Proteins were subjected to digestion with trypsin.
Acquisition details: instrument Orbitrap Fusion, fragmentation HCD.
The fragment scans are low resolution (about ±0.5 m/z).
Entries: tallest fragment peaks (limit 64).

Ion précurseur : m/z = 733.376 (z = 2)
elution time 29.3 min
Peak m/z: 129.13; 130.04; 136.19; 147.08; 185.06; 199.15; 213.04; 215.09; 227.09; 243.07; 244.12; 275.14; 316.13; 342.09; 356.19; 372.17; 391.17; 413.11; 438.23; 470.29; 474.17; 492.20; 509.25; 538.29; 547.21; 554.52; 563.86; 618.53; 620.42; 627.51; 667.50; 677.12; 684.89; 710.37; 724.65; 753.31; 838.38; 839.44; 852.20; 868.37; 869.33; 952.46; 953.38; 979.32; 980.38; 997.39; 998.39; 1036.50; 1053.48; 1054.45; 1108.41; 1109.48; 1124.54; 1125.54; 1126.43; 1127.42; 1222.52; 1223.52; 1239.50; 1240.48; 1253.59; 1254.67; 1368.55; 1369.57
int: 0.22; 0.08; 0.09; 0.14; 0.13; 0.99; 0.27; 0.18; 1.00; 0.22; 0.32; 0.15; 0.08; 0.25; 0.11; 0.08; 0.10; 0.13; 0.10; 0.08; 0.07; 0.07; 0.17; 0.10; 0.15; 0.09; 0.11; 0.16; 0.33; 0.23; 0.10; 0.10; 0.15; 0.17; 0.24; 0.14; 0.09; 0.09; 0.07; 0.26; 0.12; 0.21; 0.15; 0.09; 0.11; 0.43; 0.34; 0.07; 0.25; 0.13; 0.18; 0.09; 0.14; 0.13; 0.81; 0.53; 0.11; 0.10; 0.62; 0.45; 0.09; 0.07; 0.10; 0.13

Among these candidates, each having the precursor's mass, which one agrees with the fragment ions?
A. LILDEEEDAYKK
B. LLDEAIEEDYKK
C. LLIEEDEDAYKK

Result: C, LLIEEDEDAYKK.

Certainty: 99%
Fragment ions:
147.08,y1
199.15,a2
227.09,b2
275.14,y2
438.23,y3
492.20,y4-NH3
509.25,y4
563.86,y9 2+
620.42,y10 2+
753.31,y6
868.37,y7
869.33,y7 13C
980.38,y8-NH3
997.39,y8
998.39,y8 13C
1108.41,y9-H2O
1109.48,y9-H2O 13C
1126.43,y9
1127.42,y9 13C
1222.52,y10-NH3
1223.52,y10-NH3 13C
1239.50,y10
1240.48,y10 13C